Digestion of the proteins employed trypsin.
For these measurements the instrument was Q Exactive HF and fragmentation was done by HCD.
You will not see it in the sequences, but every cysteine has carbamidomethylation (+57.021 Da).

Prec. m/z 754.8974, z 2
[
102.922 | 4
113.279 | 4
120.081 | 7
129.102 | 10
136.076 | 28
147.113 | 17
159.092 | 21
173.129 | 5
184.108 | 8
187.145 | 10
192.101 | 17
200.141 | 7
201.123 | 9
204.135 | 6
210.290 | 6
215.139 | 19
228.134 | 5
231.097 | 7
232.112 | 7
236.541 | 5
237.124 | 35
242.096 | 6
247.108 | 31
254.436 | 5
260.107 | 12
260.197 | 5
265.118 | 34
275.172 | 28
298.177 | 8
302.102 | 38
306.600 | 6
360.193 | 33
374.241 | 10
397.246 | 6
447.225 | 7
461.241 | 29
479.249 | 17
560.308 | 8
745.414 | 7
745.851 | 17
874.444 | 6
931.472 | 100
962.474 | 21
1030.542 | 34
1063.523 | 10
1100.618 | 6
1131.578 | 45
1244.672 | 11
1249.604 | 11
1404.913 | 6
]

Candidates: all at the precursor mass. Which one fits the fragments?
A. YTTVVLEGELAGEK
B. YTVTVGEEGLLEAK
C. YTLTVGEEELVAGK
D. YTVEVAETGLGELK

C: YTLTVGEEELVAGK.

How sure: 0.99
Peak assignments: y1 (147.11) | y2 (204.14) | y3 (275.17) | y4 (374.24) | y7 (745.41) | y8 (874.44) | y9 (931.47) | y10 (1030.54) | y11 (1131.58) | y12 (1244.67) | b2 (265.12) | b4 (479.25) | y1-H2O (129.10) | b2-H2O (247.11) | b3-H2O (360.19) | b4-H2O (461.24) | b5-H2O (560.31) | a2 (237.12) | int TV-CO (173.13) | int TL-CO (187.15) | int TV (201.12) | int TL (215.14) | int VAG (228.13) | imm. Y (136.08)